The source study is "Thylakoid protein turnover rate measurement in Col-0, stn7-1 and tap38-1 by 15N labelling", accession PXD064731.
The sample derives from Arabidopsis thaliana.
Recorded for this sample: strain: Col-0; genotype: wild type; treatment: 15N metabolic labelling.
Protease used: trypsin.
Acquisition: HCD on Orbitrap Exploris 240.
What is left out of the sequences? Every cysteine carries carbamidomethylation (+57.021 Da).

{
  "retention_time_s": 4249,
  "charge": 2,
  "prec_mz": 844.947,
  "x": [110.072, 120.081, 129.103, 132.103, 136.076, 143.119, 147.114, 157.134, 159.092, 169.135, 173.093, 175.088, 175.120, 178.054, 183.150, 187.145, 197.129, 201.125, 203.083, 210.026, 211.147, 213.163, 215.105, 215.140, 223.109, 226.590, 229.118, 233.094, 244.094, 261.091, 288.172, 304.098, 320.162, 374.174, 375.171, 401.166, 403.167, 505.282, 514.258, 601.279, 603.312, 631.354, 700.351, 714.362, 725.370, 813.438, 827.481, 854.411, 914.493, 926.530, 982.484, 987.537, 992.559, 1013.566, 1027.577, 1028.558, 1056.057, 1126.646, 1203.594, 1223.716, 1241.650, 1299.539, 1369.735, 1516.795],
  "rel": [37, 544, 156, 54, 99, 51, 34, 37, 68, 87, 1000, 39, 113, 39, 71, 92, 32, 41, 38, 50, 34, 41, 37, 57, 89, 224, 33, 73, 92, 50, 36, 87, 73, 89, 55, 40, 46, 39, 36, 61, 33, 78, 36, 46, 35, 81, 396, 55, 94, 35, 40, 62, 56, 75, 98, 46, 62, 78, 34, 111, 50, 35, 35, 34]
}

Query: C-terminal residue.
Glycine (G).

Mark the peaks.
  120.081 immonium F
  173.093 y2+
  320.162 y3+
  505.282 b9-H2O++
  601.279 b5+
  714.362 b6+
  813.438 b7+
  914.493 b8+
  1027.577 b9+
  1126.646 b10+
  1241.650 b11+
  1369.735 b12+
  1516.795 b13+

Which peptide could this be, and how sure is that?
IKDEDIVTLVDQFPG 99%

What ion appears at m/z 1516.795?
m/z 1516.795 is identified as b13+, representing the first 13 residues (IKDEDIVTLVDQF), charge 1+.

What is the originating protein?
Ribulose bisphosphate carboxylase/oxygenase activase, chloroplastic (RCA, P10896), residues 325 to 339; number of other genes with the same peptide: 1.

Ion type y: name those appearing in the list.
y2 and y3.

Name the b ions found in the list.
b5, b6, b7, b8, b9, b10, b11, b12 and b13.